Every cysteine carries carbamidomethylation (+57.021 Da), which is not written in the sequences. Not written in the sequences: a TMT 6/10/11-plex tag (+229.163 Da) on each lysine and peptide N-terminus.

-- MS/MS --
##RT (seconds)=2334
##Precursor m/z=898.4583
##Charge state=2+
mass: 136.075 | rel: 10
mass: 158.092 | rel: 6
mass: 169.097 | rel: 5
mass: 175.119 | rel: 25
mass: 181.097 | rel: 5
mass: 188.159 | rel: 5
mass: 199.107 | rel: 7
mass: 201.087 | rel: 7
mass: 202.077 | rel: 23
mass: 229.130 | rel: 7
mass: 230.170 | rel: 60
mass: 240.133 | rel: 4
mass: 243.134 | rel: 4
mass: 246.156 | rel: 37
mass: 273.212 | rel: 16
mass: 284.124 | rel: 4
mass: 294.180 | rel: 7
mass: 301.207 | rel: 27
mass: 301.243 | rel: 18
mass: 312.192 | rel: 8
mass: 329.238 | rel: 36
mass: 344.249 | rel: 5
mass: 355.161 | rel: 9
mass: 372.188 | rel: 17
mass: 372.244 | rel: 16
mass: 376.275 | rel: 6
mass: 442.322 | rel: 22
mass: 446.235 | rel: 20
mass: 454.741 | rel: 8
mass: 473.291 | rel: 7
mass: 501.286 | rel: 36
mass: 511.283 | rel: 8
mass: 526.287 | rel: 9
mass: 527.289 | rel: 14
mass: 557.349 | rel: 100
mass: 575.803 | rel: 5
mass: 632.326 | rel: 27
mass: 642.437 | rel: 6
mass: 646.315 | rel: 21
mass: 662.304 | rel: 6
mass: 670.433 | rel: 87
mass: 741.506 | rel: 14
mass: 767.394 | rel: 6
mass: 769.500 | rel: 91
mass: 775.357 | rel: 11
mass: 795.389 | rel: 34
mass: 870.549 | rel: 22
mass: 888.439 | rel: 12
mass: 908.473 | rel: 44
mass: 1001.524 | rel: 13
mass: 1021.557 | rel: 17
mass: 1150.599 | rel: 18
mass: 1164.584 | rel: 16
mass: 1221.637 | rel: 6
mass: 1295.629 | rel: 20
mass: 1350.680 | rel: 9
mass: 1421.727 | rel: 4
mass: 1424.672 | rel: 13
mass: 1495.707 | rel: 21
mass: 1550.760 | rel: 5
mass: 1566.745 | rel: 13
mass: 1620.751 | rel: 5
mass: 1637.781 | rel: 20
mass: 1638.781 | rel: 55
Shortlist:
#1 AAEMYLIEAEAEAR (prob. 99%)
PTMs: only the fixed ones
Calculated monoisotopic mass: 1794.9025 Da
Mass error: -0.2 ppm
Explained intensity: 48%
Bonds covered: 13 of 13
Annotation:
175.119 → y1
246.156 → y2
446.235 → y4
646.315 → y6
775.357 → y7
888.439 → y8
1001.524 → y9
1164.584 → y10
1295.629 → y11
1424.672 → y12
1495.707 → y13
301.207 → b1
372.244 → b2
501.286 → b3
632.326 → b4
795.389 → b5
908.473 → b6
1021.557 → b7
1150.599 → b8
1221.637 → b9
1350.680 → b10
1421.727 → b11
1550.760 → b12
158.092 → y1-NH3
229.130 → y2-NH3
273.212 → a1
344.249 → a2
473.291 → a3
767.394 → a5
201.087 → int(AE)
243.134 → int(IE)
136.075 → imm(Y)
230.170 → whole tag

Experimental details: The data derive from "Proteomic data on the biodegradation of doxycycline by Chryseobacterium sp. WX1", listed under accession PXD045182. The sample was sourced from Chryseobacterium sp. P567. Conditions of this sample: strain: WX1; material: cells; time: 24 h; medium: doxycycline degradation medium. The peptides come from proteins digested with trypsin. Setup: Orbitrap Exploris 480, HCD.